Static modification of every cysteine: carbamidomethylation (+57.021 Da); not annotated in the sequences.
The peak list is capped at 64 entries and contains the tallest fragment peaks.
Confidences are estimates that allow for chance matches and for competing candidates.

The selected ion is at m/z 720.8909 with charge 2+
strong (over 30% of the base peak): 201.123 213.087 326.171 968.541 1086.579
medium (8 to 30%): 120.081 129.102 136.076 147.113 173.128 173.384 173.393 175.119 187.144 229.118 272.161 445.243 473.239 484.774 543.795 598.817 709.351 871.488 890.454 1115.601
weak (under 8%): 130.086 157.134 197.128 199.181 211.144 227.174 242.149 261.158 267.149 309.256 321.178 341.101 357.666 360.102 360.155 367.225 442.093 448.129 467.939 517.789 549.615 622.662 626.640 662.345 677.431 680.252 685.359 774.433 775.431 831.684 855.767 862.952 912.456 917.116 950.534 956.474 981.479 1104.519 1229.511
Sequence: PDLFPPGQITDLK
Confidence: confident
PTMs: none
Precursor error: +0.8 ppm
Intensity explained: 44%
Bond coverage: 6 of 12
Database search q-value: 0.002
Observed mass: 1439.767 Da
Termini: one end was not made by the enzyme
Peak identities: 120.08 -> imm F, 129.10 -> y1-H2O, 130.09 -> y1-NH3, 147.11 -> y1, 213.09 -> b2, 326.17 -> b3, 445.24 -> a4, 473.24 -> b4, 484.77 -> y9(2+), 774.43 -> y7, 871.49 -> y8, 950.53 -> y9-H2O, 968.54 -> y9, 1115.60 -> y10

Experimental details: The sample: organism: human gut microbiota; material: fecal microbes (stool). The digestion used trypsin. Fragmentation was carried out by HCD, with Orbitrap Fusion as the instrument.